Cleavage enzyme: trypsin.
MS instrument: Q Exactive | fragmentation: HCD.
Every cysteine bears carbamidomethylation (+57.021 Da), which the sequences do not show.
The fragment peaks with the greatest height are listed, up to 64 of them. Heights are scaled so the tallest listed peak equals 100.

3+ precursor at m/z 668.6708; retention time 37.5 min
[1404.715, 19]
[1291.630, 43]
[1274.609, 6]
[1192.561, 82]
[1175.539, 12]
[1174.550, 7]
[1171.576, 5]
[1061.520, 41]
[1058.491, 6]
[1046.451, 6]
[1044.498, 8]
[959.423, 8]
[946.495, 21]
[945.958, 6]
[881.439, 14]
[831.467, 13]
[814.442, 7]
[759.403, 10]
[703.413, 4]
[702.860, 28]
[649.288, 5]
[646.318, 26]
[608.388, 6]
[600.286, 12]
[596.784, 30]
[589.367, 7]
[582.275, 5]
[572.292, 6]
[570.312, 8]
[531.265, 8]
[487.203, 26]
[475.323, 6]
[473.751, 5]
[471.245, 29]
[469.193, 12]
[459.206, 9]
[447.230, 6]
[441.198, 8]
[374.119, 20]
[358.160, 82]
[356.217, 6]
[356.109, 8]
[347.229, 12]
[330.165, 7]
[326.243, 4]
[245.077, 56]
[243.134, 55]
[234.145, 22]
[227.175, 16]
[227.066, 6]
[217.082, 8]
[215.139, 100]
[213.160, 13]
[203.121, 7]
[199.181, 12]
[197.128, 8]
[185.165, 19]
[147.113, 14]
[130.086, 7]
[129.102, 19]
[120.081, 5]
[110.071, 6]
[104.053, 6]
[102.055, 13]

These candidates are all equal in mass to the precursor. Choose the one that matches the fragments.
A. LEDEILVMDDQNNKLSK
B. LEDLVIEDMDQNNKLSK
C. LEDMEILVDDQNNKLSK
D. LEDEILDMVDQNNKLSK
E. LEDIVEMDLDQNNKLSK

Choice A (LEDEILVMDDQNNKLSK). Counting the matched b and y ions gives 24 for A, 18 for B, 16 for C, 22 for D and 16 for E.

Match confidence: 0.99
Peak annotations:
102.06	Imm-E
104.05	Imm-M
129.10	y1-H2O
130.09	y1-NH3
147.11	y1
185.17	internal LV-CO
199.18	internal IL-CO
213.16	internal LV
215.14	a2
217.08	internal ED-CO
227.07	internal ED-H2O
227.18	internal IL
234.15	y2
243.13	b2
245.08	internal ED
326.24	internal ILV
330.17	a3
347.23	y3
356.11	internal EDE-H2O
356.22	internal EIL
358.16	b3
374.12	internal EDE
459.21	a4
469.19	b4-H2O
471.25	internal DEIL
473.75	y8²⁺
475.32	y4
487.20	b4
531.27	y9²⁺
572.29	a5
582.28	b5-H2O
589.37	y5
596.78	y10²⁺
600.29	b5
646.32	y11²⁺
702.86	y12²⁺
703.41	y6
759.40	y13²⁺
814.44	y7-NH3
831.47	y7
881.44	y15²⁺
945.96	y16²⁺
946.50	y8
1044.50	y9-NH3
1061.52	y9
1174.55	y10-H2O
1175.54	y10-NH3
1192.56	y10
1274.61	y11-NH3
1291.63	y11
1404.72	y12